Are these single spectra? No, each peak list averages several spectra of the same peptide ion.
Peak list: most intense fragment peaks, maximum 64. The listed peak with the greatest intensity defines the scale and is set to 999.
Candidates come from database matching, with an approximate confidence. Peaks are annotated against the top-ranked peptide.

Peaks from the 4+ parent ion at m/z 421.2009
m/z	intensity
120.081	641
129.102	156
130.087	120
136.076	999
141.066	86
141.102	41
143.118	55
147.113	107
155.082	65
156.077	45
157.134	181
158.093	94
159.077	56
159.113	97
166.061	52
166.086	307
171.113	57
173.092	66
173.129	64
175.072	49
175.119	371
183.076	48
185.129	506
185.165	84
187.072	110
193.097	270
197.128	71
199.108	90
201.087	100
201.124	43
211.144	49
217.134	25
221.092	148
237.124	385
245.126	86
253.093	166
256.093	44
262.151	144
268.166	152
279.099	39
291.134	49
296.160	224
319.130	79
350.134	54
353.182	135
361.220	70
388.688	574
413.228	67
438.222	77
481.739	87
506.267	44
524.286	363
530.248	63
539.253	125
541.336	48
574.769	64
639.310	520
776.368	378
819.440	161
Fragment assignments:
y1 +R	175.119
y2 +S	262.151
y3 +V	361.220
y4 +Y	524.286
y5 +D	639.310
y6 +H	776.368
y6++	388.688
y7++ +V	438.222
y8++ +S	481.739
y9++ +D	539.253
y10++ +A	574.769
b2 +EA	201.087
y1-NH3	158.093
y2-NH3	245.126
y4-H2O	506.267
y9-H2O++	530.248
b2-H2O	183.076
b3-H2O	296.160
b4-H2O	353.182
a2	173.092
IG-CO internal	143.118
AI-CO internal	157.134
AD-CO internal	159.077
IG internal	171.113
AI internal	185.129
AD internal	187.072
GY-CO internal	193.097
GY internal	221.092
HD internal	253.093
DY internal	279.099
YAD internal	350.134
Imm-Y	136.076
Hits:
  EAIGYADSVHDYVSR (0.99)
Modifications: none
Elemental formula: C73H108N20O26
Explained intensity: 66%
Bond coverage: 11 of 14
Protein match: Bacterioferritin (bfr, P0ABD3)
Protein positions: 103-117
Species: Escherichia coli
Order taken from the database: E1-A2, I3-Y5

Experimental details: Sample species: Escherichia coli. Note that fragmentation was by HCD.